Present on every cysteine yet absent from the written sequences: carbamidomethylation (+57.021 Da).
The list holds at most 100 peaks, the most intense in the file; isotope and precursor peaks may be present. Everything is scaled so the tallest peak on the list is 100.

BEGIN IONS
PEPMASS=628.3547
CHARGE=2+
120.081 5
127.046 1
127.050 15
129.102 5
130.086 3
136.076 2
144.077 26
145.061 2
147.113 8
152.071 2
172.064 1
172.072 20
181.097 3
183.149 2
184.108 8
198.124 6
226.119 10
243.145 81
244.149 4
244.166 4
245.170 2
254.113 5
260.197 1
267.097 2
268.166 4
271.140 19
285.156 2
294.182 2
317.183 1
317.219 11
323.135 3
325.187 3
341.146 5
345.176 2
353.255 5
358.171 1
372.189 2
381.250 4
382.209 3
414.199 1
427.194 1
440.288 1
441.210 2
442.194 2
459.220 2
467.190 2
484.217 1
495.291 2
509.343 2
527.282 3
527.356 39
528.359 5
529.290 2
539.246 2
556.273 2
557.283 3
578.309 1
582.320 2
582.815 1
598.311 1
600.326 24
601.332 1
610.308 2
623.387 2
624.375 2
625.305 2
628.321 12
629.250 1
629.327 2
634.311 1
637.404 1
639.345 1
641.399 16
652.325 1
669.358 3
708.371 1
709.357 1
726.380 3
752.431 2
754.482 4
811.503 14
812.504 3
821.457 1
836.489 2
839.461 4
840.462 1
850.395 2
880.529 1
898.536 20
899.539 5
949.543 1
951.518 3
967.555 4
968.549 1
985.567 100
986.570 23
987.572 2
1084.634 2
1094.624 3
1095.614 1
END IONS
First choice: [+42.0106]-LDIDLGGVNGIK 0.90
Mods: acetylation on the N-terminus | Monoisotopic mass: 1254.6820 Da | Precursor mass error: +10.2 ppm | Matched intensity: 29% | Bond coverage: 6 of 11 | Observed mass: 1254.695 Da | Order not fixed by the main ion series: L1-D2, I3-G6, V8-N9
Peak annotations:
985.567: y10
986.570: y10 isotope
271.140: GVN internal
317.219: y3
147.113: y1
129.102: y1-H2O
967.555: y10-H2O
130.086: y1-NH3
726.380: b7
294.182: y6 2+
987.572: y10 2nd isotope
285.156: NGI internal
260.197: y2
968.549: y10-H2O isotope

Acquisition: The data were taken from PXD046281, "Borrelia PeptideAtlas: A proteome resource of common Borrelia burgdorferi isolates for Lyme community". Source species: Borreliella burgdorferi. The sample: run type: fraction series; strain: B31-5A4; extract: total proteome, high pH reversed-phase fractionation; fraction: fraction 4.